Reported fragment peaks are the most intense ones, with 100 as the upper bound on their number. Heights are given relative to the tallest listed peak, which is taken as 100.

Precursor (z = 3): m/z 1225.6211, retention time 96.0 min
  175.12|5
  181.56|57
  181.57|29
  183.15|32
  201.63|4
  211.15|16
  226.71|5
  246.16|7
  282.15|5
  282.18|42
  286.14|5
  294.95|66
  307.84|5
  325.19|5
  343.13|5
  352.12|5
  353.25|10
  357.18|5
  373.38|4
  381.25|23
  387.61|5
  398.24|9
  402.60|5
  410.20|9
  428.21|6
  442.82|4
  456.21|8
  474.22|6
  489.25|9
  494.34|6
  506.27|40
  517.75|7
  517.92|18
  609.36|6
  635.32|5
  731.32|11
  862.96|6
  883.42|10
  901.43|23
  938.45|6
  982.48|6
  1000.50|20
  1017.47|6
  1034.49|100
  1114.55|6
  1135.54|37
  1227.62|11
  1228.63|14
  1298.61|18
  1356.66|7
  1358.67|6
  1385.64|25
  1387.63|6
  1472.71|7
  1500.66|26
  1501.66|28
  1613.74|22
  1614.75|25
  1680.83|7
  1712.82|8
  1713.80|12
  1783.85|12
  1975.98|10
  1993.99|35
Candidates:
1) N[Deamidated]GSTLEQK[Acetyl]VNLENPIPIAVLDSYTPSTNEPYAR via the M+1 peak 90%
Modified residues: deamidation on N1 and acetylation on K8 | Formula: C161H253N41O57 | Monoisotopic mass: 3672.8159 Da | Protein's organism: Saccharomyces cerevisiae | Measured neutral mass: 3673.841 Da (M+1 peak) | Order not shown by the fragments: N1-L5, E6-Q7, N13-I15, P16-I17, P25-N28, P30-Y31
Labelled peaks: y1 (175.12) | internal PI-CO (183.15) | internal PI (211.15) | y2 (246.16) | internal PIA (282.18) | internal TPS (286.14) | internal NPI (325.19) | b4-H2O (343.13) | internal NLE (357.18) | internal PIAV (381.25) | internal QK[Acetyl]V (398.24) | internal EQK[Acetyl]-H2O (410.20) | internal EQK[Acetyl] (428.21) | b5-H2O (456.21) | b5 (474.22) | y4-NH3 (489.25) | internal PIAVL (494.34) | y4 (506.27) | y9^2 (517.75) | internal PIAVLD (609.36) | y5 (635.32) | b7 (731.32) | b8-H2O (883.42) | b8 (901.43) | b9-H2O (982.48) | b9 (1000.50) | y9-NH3 (1017.47) | y9 (1034.49) | b10 (1114.55) | y10 (1135.54) | b11 (1227.62) | b11+i (1228.63) | y11 (1298.61) | b12 (1356.66) | y12 (1385.64) | y13 (1500.66) | y13+i (1501.66) | y14 (1613.74) | y14+i (1614.75) | b15 (1680.83) | y15 (1712.82) | y16 (1783.85) | y18-H2O (1975.98) | y18 (1993.99)

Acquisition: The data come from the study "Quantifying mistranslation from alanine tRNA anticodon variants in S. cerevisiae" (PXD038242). The sample originates from Saccharomyces cerevisiae. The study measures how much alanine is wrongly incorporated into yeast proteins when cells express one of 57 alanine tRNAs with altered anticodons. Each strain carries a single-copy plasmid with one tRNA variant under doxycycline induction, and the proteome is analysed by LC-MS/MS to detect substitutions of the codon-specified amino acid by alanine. Peptides were generated by digestion with trypsin. Fragmentation was carried out by HCD, with Orbitrap Eclipse as the instrument.